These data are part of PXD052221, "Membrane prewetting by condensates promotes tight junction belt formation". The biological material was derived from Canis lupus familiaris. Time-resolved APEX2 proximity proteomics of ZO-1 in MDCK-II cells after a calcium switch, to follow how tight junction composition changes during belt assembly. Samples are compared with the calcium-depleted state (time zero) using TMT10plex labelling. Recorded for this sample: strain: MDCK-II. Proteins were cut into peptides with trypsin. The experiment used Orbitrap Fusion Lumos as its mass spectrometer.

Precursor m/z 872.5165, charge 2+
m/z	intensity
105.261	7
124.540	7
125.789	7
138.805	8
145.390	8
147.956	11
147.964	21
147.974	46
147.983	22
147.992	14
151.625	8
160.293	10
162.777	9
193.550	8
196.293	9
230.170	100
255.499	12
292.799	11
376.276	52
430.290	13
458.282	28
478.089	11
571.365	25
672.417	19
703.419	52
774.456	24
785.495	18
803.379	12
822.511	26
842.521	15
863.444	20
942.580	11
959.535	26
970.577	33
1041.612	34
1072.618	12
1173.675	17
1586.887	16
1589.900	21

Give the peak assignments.
  376.276 y1
  703.419 y4
  774.456 y5
  959.535 y7
  1072.618 y8
  1173.675 y9
  458.282 b1
  571.365 b2
  672.417 b3
  785.495 b4
  842.521 b5
  970.577 b6
  1041.612 b7
  430.290 a1
  942.580 a6
  230.170 tag ion

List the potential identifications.
(+229.16)-K(+100.02)ITIGQAPTEK(+229.16) (0.90)

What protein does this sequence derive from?
C-1-tetrahydrofolate synthase, cytoplasmic (MTHFD1, A0A8C0QKM5), residues 613 to 623.

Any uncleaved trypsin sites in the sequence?
No missed sites.

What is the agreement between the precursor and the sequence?
The calculated m/z is 872.5165, so the error is 0.0 ppm.